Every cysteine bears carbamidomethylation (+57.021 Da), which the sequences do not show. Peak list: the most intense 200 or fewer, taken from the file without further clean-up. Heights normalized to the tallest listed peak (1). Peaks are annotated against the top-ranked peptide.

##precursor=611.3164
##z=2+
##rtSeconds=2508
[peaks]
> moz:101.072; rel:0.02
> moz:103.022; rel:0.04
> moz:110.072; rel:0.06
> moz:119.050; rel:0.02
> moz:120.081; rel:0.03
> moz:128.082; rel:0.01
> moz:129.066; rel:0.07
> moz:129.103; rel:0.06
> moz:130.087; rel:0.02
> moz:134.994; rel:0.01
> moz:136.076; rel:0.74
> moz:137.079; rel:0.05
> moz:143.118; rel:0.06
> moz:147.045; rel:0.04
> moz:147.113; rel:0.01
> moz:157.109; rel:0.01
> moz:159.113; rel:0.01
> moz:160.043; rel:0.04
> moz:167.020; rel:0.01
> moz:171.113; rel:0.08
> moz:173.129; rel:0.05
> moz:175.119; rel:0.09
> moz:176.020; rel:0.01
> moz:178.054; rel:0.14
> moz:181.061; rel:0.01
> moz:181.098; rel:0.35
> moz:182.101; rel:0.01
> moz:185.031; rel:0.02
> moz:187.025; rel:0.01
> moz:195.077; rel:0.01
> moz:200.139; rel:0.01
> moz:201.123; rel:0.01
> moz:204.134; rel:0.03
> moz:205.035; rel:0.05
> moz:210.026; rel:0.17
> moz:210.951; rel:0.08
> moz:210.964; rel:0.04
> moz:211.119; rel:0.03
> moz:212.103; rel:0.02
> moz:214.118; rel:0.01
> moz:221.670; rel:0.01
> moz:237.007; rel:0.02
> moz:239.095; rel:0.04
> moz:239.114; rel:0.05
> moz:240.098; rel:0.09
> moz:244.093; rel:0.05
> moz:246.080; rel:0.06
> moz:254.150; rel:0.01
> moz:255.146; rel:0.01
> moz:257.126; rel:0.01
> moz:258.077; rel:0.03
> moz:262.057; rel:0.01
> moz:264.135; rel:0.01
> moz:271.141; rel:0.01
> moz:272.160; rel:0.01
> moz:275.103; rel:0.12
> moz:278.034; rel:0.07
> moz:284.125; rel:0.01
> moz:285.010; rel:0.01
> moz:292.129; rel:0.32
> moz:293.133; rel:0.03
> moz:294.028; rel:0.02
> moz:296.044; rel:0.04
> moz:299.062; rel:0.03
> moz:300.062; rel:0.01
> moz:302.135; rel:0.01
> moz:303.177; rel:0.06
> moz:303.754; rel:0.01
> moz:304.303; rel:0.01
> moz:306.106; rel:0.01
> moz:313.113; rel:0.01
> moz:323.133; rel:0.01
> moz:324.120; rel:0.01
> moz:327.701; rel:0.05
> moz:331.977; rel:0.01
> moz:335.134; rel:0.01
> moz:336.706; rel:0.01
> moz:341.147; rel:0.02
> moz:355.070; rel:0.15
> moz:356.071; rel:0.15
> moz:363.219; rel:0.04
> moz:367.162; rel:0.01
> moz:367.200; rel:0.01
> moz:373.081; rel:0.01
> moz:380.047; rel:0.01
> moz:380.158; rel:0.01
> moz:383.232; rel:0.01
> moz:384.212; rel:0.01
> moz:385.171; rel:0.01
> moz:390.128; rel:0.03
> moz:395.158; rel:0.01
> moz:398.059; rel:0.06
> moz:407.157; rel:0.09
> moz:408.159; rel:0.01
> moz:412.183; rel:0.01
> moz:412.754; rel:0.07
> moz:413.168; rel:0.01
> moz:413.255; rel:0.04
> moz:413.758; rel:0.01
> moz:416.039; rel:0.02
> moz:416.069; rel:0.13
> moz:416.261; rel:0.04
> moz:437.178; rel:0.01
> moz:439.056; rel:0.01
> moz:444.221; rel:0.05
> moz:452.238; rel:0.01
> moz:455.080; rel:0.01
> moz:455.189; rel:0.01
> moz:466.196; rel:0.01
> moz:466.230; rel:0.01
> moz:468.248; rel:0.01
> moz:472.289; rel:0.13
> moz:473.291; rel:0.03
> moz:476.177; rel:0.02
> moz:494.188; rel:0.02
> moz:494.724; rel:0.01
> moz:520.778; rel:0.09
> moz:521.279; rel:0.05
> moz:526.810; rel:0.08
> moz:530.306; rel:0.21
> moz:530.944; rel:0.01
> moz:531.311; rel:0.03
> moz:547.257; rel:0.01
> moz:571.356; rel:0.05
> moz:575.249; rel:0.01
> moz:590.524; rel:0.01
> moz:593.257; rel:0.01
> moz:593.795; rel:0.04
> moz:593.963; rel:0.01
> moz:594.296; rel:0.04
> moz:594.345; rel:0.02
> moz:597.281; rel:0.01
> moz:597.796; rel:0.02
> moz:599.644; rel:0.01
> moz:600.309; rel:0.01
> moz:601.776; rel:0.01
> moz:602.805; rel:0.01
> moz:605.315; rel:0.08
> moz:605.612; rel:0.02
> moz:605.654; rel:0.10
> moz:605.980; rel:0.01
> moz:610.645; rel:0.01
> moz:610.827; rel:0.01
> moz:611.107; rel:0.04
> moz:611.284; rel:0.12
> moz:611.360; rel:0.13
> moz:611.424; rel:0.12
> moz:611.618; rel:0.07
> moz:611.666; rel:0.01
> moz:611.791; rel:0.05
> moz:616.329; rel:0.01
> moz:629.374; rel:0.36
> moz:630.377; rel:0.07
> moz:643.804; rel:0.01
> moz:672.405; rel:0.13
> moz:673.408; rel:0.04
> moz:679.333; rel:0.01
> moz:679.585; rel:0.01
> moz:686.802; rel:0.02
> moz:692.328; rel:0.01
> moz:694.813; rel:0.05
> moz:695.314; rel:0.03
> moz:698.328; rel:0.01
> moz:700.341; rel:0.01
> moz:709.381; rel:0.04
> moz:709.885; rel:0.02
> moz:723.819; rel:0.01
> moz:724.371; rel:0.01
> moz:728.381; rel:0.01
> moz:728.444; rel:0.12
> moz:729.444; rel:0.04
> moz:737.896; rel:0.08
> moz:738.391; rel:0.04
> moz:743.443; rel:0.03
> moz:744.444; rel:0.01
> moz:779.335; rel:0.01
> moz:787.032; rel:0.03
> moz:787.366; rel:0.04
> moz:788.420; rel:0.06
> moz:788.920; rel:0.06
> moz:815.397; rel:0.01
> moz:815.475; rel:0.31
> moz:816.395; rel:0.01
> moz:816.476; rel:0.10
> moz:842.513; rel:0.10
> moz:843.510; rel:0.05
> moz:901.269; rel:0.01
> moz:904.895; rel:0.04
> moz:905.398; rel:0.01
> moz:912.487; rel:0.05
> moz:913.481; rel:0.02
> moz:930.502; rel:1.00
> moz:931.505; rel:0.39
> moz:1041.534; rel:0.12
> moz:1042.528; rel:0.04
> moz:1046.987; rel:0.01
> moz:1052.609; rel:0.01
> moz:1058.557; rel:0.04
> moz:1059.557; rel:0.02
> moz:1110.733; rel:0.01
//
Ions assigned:
- y1+, 175.12
- y2+, 303.18
- y3+, 416.26
- y4+, 530.31
- y5+, 629.37
- y6+, 728.44
- y7+, 815.48
- y8+, 930.50
- y9+, 1058.56
- b2+, 292.13
- b3+, 407.16
- b4+, 494.19
- b5+, 593.26
- b6+, 692.33
- y1-H2O+, 157.11
- y8-H2O+, 912.49
- y9-NH3+, 1041.53
- y9-H2O++, 520.78
- b2-NH3+, 275.10
- b3-NH3+, 390.13
- b4-H2O+, 476.18
- b5-H2O+, 575.25
- a2+, 264.14
- a4+, 466.20
- precursor-NH3++, 602.81
- internal VN, 214.12
- internal QD, 244.09
- internal DSV-H2O, 284.13
- internal DSV, 302.14
- imm Q, 101.07
- imm Y, 136.08
- imm Y M+1, 137.08
- b2+ M+1, 293.13
- b3+ M+1, 408.16
- y9-H2O++ M+1, 521.28
- y4+ M+1, 531.31
- y5+ M+1, 630.38
- y6+ M+1, 729.44
- y7+ M+1, 816.48
- y8+ M+1, 931.51
- y9+ M+1, 1059.56
Sequence: YQDSVVNIQR
Chance of being right: 99%
Theoretical neutral mass: 1220.6149 Da
Error: +2.7 ppm
Order not fixed by the main ion series: none

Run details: Sample source (organism): Homo sapiens. Sample conditions: strain: U2OS; material: cells; method: Q Exactive HF. Cleavage enzyme: trypsin. Fragmentation method: HCD.